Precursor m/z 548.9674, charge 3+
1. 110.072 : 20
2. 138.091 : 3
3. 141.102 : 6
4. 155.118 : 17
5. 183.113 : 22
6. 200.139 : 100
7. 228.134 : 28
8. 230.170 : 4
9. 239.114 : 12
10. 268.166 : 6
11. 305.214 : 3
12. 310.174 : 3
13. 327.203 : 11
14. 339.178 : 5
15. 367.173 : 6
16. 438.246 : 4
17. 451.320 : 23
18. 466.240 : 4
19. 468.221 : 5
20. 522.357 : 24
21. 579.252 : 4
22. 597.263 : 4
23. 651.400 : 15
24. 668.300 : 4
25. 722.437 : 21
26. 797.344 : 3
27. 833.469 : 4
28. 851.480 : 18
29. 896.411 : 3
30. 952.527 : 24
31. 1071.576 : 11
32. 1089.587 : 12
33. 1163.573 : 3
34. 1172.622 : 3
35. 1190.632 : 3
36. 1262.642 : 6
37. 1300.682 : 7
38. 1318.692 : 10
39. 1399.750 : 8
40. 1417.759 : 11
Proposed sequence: NLVGATHTEAEAK[TMTpro]
Match probability: 0.99
Alternatives: n/a
PTMs: a TMTpro tag on K13
Molecular formula: C64[13C]7H118N18[15N]2O24
Monoisotopic mass: 1643.8803 Da
Precursor mass error: +0.0 ppm
Share of listed intensity explained: 78%
Bonds covered: 10 of 12
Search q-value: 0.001
Source protein: Cytochrome c1, heme protein, mitochondrial (LOC103063702, A0A9F5JCQ7)
Residues: 200-212
Species: Python bivittatus
Stretches of unproven order: N1-L2, G4-A5
Ion assignments:
200.14	a_2
228.13	b_2
522.36	y_2
952.53	y_6
451.32	y_1
722.44	y_4
110.07	imm. H
851.48	y_5
651.40	y_3
239.11	internal TH
1089.59	y_7
1071.58	y_7-H2O
327.20	b_3
1417.76	y_11
1318.69	y_10
1399.75	y_11-H2O
1300.68	y_10-H2O
367.17	internal GATH
833.47	y_5-H2O
305.21	tag ion
1190.63	y_8
310.17	b_3-NH3
1172.62	y_8-H2O

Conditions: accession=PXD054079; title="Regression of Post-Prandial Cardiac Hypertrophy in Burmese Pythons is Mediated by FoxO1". Taxonomy: Python bivittatus. Sample details: material: heart ventricle tissue; mixed: pooled feeding timepoints (TMT multiplex). Cleaved with trypsin. The mass spectrometer used for acquisition was Q Exactive HF-X. Multiply charged fragments may be listed at their singly charged m/z, since the data were charge-deconvoluted.